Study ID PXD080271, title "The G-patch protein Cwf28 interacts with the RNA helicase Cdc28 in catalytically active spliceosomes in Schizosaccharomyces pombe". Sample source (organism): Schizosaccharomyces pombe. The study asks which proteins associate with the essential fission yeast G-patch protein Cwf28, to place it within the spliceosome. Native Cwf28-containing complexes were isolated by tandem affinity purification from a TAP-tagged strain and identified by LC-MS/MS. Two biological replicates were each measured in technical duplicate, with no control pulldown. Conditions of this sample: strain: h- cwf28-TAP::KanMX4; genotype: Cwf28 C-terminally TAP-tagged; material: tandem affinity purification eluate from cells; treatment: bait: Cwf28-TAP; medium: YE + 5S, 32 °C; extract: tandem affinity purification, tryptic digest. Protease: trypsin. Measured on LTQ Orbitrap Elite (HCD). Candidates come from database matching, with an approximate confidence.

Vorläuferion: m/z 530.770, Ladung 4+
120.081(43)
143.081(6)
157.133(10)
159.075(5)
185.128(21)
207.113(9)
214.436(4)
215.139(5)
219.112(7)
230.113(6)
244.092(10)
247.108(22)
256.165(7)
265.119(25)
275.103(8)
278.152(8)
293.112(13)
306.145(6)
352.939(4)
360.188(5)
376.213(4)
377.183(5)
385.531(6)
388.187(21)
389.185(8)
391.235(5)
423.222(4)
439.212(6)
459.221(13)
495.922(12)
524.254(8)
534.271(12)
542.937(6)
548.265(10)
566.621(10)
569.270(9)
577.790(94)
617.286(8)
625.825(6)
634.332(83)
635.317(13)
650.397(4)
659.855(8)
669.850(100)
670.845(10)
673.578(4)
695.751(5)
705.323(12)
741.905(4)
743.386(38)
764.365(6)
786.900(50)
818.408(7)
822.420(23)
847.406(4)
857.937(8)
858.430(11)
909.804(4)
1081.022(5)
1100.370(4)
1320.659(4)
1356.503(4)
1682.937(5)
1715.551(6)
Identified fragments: 278.15 is y2 | 391.24 is y3 | 534.27 is y9++ | 577.79 is y10++ | 385.53 is y10+++ | 634.33 is y11++ | 423.22 is y11+++ | 669.85 is y12++ | 743.39 is y13++ | 495.92 is y13+++ | 786.90 is y14++ | 822.42 is y15++ | 857.94 is y16++ | 293.11 is b2 | 548.27 is b5 | 569.27 is y10-NH3++ | 625.83 is y11-NH3++ | 275.10 is b2-H2O | 388.19 is b3-H2O | 459.22 is b4-H2O | 617.29 is b6-H2O | 764.37 is b7-H2O | 265.12 is a2 | 143.08 is int AA | 157.13 is int LA-CO | 159.08 is int AS | 185.13 is int LA | 219.11 is int FA | 230.11 is int AAS | 256.17 is int LAA | 306.15 is int ASF | 377.18 is int AASF | 120.08 is F immonium
Best match: EYLAASFALSNGDRPHLMK
Certainty: 0.99
Modifications: none
Elemental formula: C94H146N26O28S
Calculated monoisotopic mass: 2119.0521 Da
Backbone bonds with an ion: 11 of 18
Protein: Large ribosomal subunit protein eL6 (rpl6, P79071)
Organism: Schizosaccharomyces pombe
Precursor neutral mass: 2119.051 Da
Residues whose order the peaks leave open: E1-Y2, N11-H16, M18-K19